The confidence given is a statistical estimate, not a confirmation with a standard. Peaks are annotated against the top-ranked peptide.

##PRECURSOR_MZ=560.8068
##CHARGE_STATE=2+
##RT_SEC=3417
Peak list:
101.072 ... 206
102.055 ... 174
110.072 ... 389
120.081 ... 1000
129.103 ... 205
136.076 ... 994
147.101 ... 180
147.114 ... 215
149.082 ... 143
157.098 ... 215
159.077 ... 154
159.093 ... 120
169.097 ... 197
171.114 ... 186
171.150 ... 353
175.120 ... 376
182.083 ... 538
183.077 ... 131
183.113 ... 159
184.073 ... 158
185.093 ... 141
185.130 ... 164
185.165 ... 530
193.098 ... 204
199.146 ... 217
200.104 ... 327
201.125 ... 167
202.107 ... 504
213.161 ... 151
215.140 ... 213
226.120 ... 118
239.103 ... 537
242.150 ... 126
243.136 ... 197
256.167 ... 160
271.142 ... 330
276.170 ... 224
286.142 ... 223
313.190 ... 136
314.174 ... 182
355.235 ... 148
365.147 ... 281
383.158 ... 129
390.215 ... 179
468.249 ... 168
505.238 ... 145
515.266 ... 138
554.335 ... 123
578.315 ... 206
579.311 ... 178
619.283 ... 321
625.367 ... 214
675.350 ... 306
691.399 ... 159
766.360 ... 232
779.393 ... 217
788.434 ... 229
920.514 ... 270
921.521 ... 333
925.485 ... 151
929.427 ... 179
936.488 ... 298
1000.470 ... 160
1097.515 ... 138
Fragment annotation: 136.076 [imm. Y], 182.083 [y1], 239.103 [y2], 921.521 [y10], 271.142 [b3], 200.104 [b2], 365.147 [y4-H2O], 625.367 [b7], 101.072 [imm. Q], 256.167 [internal-ALA], 355.235 [internal-ALAV], 313.190 [internal-QAL], 183.077 [b2-NH3], 383.158 [y4], 242.150 [internal-AVA], 554.335 [b6]
Putative peptide: AQALAVAIGSGY (firm, 99%)
Formula: C50H81N13O16 | Theoretical neutral mass: 1119.5924 Da | Mass error: +5.9 ppm | Share of listed intensity explained: 30% | Backbone bonds with an ion: 7 of 11 | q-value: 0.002 | Protein: Ketol-acid reductoisomerase, mitochondrial (ILV5, P06168) | Location: 231-242 | Protein's organism: Saccharomyces cerevisiae | Neutral mass: 1119.599 Da | Stretches of unproven order: A1-Q2, L4-V6, G9-S10

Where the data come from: The sample originates from Saccharomyces cerevisiae. Conditions of this sample: material: mitochondria; genotype: fmp40 deletion; method: Orbitrap Exploris 480, DDA positive mode. Protein cleavage by trypsin. Which fragmentation method? HCD.